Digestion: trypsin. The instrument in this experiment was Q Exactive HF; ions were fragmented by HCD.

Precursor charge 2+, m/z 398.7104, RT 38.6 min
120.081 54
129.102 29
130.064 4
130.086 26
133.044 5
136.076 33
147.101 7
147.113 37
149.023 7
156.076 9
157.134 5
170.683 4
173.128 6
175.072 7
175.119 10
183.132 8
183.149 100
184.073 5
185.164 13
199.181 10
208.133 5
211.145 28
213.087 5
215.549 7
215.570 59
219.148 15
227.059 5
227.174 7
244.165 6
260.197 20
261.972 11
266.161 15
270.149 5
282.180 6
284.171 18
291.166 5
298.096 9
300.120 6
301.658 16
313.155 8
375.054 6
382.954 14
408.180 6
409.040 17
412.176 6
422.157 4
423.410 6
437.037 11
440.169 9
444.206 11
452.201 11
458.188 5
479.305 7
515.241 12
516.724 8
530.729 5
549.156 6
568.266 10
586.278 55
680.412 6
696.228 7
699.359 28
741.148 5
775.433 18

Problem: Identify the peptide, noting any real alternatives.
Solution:
1. PLAAC[Carbamidomethyl]HK 99%

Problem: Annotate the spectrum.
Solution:
| m/z | ion |
|---|---|
| 129.102 | y1-H2O |
| 130.086 | y1-NH3 |
| 133.044 | imm(C(cam)) |
| 147.113 | y1 |
| 183.149 | a2 |
| 211.145 | b2 |
| 266.161 | y2-H2O |
| 282.180 | b3 |
| 284.171 | y2 |
| 440.169 | internal AAC[Carbamidomethyl]H |
| 444.206 | y3 |
| 515.241 | y4 |
| 586.278 | y5 |
| 699.359 | y6 |

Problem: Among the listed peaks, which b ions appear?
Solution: b2 and b3.

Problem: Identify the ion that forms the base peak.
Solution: The peak at m/z 183.149 is the ion a2, which here means the first 2 residues (PL), charge 1+, minus CO.

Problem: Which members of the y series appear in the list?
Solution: y1, y2, y3, y4, y5 and y6.

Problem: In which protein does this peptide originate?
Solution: Mucin-2 (Fcgbp, E9Q9C6), residues 1050 to 1056; it is shared, with other genes numbering 1.